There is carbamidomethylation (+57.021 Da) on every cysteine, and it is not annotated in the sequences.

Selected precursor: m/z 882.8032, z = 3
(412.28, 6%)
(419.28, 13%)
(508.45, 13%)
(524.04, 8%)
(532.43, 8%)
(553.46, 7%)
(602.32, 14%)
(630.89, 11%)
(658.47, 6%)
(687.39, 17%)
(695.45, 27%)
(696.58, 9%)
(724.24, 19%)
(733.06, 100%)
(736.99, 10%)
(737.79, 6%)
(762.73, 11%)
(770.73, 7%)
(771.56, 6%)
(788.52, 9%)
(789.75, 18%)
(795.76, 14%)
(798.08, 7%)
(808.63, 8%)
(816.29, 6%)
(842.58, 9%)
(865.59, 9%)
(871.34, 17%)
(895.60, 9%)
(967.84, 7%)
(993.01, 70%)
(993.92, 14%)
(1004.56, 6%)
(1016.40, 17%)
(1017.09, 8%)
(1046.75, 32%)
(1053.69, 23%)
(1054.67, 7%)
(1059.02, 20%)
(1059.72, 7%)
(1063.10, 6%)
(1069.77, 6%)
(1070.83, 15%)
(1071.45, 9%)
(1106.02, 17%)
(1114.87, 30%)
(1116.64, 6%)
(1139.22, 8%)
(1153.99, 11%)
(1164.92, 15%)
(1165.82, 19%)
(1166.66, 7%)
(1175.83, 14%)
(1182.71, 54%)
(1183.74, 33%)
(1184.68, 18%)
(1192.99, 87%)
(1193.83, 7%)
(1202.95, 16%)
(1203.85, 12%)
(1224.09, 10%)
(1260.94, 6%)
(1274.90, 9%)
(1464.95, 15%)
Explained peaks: 419.28: y3, 532.43: y4, 695.45: y5, 808.63: y6, 895.60: y7, 1053.69: y9, 789.75: y14^2, 1153.99: y20^2, 412.28: b4, 1069.77: b9, 1114.87: b20^2, 1192.99: b21^2, 795.76: b21^3, 508.45: b5-NH3, 865.59: b8-H2O, 788.52: b14-H2O^2, 733.06: y13^2 or b13^2, 1165.82: b10-NH3 or y10-NH3, 1182.71: y10 or b10, 1464.95: b13 or y13, 696.58: y5 iso1, 1054.67: y9 iso1
Sequences that fit: {"QLVAIDKDWIPNAEGTSLYIRPF": "very strong"}
Mods: none
Calculated mass: 2645.3853 Da
Explained intensity: 47%
Bonds covered: 10 of 22
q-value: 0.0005
Organism: Bacillus subtilis
Neutral mass: 2645.388 Da
Peptide ends: one end was not made by the enzyme
Order not shown by the fragments: Q1-V3, I5-W9, I10-E14, G15-T16, P22-F23

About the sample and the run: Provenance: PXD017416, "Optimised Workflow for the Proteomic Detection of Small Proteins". The sample was taken from Bacillus subtilis subsp. subtilis str. 168. Sample details: strain: 168 trp+; material: cells; extract: trypsin digest; method: LTQ Orbitrap Elite, CID. The protease here was trypsin. Fragmented by CID. Expect fragment mass errors of up to 0.5 m/z.